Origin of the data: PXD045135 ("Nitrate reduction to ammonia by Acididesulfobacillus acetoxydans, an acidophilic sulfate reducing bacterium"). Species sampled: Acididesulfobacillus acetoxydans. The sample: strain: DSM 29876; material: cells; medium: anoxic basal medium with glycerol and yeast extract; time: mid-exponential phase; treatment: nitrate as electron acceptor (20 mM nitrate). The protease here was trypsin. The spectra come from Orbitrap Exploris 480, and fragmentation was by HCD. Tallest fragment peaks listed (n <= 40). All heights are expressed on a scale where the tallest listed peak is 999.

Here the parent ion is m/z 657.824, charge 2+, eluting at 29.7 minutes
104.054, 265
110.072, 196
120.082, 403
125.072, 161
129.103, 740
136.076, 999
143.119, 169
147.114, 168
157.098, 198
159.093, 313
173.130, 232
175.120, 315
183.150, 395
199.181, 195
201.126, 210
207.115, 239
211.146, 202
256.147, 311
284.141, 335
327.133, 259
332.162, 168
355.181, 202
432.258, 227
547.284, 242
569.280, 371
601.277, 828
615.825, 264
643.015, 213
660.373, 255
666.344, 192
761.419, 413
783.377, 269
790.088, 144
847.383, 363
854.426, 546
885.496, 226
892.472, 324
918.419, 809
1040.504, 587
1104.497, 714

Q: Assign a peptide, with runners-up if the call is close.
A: LPWANTM(+15.99)YFR
How sure: almost certain
Lower-ranked matches: n/a

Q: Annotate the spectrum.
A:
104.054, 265 [immonium M]
110.072, 196 [?]
120.082, 403 [immonium F]
125.072, 161 [?]
129.103, 740 [?]
136.076, 999 [immonium Y]
143.119, 169 [?]
147.114, 168 [?]
157.098, 198 [?]
159.093, 313 [immonium W]
173.130, 232 [?]
175.120, 315 [y1]
183.150, 395 [a2]
199.181, 195 [?]
201.126, 210 [?]
207.115, 239 [?]
211.146, 202 [b2]
256.147, 311 [internal PW-CO]
284.141, 335 [internal PW]
327.133, 259 [?]
332.162, 168 [?]
355.181, 202 [internal PWA]
432.258, 227 [?]
547.284, 242 [?]
569.280, 371 [y9-CH4SO++]
601.277, 828 [y9++]
615.825, 264 [?]
643.015, 213 [?]
660.373, 255 [?]
666.344, 192 [?]
761.419, 413 [?]
783.377, 269 [?]
790.088, 144 [?]
847.383, 363 [y6]
854.426, 546 [y7-CH4SO]
885.496, 226 [?]
892.472, 324 [?]
918.419, 809 [y7]
1040.504, 587 [y8-CH4SO]
1104.497, 714 [y8]

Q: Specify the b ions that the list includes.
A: b2.